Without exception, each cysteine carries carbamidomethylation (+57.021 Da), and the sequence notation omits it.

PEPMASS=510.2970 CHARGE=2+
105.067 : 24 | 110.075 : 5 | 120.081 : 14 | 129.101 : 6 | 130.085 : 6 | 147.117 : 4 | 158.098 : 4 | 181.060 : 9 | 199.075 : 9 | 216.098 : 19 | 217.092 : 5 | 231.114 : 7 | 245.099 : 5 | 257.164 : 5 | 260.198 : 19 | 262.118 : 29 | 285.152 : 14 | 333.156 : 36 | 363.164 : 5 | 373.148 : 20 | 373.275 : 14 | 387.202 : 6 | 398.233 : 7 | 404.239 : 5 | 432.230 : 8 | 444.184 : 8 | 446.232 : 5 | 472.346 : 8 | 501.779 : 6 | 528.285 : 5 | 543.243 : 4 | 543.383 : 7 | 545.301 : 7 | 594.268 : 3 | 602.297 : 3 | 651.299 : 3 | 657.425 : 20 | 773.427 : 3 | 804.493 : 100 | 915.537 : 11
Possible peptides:
* SQFNAVILK (confidence 0.99)
Mods: none; Theoretical neutral mass: 1018.5811 Da; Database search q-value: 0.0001
Matched peaks:
y7	804.493
int. FNA	333.156
int. FN	262.118
y6	657.425
y2	260.198
b2	216.098
y3	373.275
int. NAV	285.152
immonium F	120.081
y4	472.346
y5	543.383
y1-H2O	129.101
y1-NH3	130.085
precursor-NH3++	501.779
b3	363.164

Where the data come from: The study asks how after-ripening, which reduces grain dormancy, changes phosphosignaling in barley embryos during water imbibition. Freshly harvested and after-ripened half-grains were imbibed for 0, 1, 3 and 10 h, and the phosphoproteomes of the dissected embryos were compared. Enzyme used for proteolysis: trypsin. MS instrument: TripleTOF 5600.